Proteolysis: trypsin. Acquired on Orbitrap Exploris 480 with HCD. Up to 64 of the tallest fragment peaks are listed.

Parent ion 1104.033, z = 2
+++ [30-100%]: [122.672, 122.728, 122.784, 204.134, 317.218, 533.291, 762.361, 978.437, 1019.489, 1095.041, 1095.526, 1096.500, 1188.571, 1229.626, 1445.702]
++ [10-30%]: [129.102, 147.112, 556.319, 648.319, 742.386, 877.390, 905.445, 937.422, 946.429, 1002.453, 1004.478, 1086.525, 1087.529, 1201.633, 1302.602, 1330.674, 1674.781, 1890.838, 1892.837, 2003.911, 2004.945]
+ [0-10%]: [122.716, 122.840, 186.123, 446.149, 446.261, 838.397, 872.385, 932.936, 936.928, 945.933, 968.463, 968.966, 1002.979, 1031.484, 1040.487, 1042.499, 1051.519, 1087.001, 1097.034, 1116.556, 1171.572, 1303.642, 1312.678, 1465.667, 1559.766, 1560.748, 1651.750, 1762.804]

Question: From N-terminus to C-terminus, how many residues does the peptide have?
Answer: Residue count: 21.

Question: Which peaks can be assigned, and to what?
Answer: 147.112 y1 | 204.134 y2 | 317.218 y3 | 446.261 y4 | 533.291 y5 | 648.319 y6 | 762.361 y7 | 877.390 y8 | 978.437 y9 | 1188.571 y11 | 1302.602 y12 | 1465.667 y13 | 1651.750 y15 | 932.936 y17^2+ | 968.463 y18^2+ | 556.319 b6 | 742.386 b8 | 905.445 b9 | 1019.489 b10 | 1229.626 b12 | 1330.674 b13 | 1445.702 b14 | 1674.781 b16 | 1890.838 b18 | 945.933 b18^2+ | 2003.911 b19 | 129.102 y1-H2O | 186.123 y2-H2O | 936.928 b18-H2O^2+ | 937.422 b18-NH3^2+ | 1201.633 a12 | 1095.526 precursor-NH3^2+ | 446.149 int TDND | 946.429 b18^2+ M+1 | 968.966 y18^2+ M+1

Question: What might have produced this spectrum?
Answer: LSAAGRGEYNPITDNDSELGK
Reliability: 99%

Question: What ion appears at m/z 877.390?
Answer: m/z 877.390 corresponds to y8, i.e. the last 8 residues (DNDSELGK), charge 1+.

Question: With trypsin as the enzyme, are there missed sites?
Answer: No cut occurred after R6, so the count is 1.

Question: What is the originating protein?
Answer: OmpA-like domain-containing protein (DWX27_17650, A0AAQ0LKJ0, Bacteroides intestinalis), residues 245 to 265 (other genes whose proteins hold it: 3).

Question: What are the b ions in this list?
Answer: b6, b8, b9, b10, b12, b13, b14, b16, b18 and b19.